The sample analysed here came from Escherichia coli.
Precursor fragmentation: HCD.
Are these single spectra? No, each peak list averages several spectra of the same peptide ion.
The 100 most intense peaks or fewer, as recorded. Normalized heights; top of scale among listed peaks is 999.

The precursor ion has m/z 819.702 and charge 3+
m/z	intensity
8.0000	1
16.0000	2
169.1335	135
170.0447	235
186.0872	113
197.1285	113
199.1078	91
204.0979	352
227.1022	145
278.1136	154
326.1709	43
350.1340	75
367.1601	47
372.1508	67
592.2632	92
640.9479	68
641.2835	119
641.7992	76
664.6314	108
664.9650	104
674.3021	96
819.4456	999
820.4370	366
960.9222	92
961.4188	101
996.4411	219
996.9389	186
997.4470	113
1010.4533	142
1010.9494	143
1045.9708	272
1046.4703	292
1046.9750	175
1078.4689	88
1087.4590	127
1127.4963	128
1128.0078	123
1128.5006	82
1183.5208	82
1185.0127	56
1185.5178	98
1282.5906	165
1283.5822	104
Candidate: VPEEQEREGLDVNSHGENAYNA - 90%
PTMs: none | Theoretical neutral mass: 2456.0840 Da | Taxon: Escherichia coli | Order not shown by the fragments: V1-P2, E4-D11, V12-N18, N21-A22
Ions assigned:
y2: 204.0979
y3: 367.1601
b2: 197.1285
b3: 326.1709
b11: 1282.5906
b11^2+: 641.7992
b18^2+: 1010.4533
b19^2+: 1045.9708
b20^2+: 1127.4963
y2-18: 186.0872
y3-17: 350.1340
a2: 169.1335
int. PE-28: 199.1078
int. PE: 227.1022
int. YN: 278.1136
int. GENA: 372.1508
b18^2+ isotope: 1010.9494
b19^2+ isotope: 1046.4703
b19^2+ 2nd isotope: 1046.9750
b20^2+ isotope: 1128.0078
b20^2+ 2nd isotope: 1128.5006
b11 isotope: 1283.5822